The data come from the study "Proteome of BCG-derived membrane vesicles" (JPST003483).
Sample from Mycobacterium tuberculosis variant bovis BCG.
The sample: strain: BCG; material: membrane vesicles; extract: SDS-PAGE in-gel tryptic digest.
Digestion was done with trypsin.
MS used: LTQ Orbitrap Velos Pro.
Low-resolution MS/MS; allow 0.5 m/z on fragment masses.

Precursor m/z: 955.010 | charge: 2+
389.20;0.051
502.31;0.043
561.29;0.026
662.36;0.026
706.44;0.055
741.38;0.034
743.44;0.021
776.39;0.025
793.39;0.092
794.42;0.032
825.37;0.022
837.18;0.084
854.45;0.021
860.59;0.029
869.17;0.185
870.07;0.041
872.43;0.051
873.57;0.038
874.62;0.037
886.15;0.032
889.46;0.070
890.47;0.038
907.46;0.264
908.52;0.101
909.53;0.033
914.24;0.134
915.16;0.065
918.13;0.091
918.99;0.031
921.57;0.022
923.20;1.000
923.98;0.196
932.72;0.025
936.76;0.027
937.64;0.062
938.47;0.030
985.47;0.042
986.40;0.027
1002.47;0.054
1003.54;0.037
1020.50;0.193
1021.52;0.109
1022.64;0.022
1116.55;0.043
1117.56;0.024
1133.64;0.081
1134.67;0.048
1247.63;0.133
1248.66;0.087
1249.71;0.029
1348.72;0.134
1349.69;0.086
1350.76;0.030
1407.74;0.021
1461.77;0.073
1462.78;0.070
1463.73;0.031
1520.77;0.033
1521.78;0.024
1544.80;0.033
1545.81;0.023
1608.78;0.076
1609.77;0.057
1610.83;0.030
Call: (cam)-DKM(ox)LTNLINSGFILEK (70%); or D(cam)KM(ox)LTNLINSGFILEK (15%); or DK(cam)M(ox)LTNLINSGFILEK (5%)
Species: Mycobacterium tuberculosis | Precursor neutral mass: 1908.005 Da
Peaks accounted for (top candidate): 907.46 [y8] | 1020.50 [y9] | 869.17 [y15^2] | 1348.72 [y12] | 1247.63 [y11] | 1021.52 [y9 iso1] | 908.52 [y8 iso1] | 793.39 [y7] | 1248.66 [y11 iso1] | 1349.69 [y12 iso1] | 1133.64 [y10] | 1608.78 [y14] | 1461.77 [y13] | 1462.78 [y13 iso1] | 1609.77 [y14 iso1] | 706.44 [y6] | 389.20 [y3] | 872.43 [b7-NH3] | 1134.67 [y10 iso1] | 502.31 [y4] | 985.47 [b8-NH3] | 1520.77 [b13] | 794.42 [y7 iso1] | 986.40 [b8-NH3 iso1] | 561.29 [b4] | 662.36 [b5] | 1521.78 [b13 iso1] | 1407.74 [b12]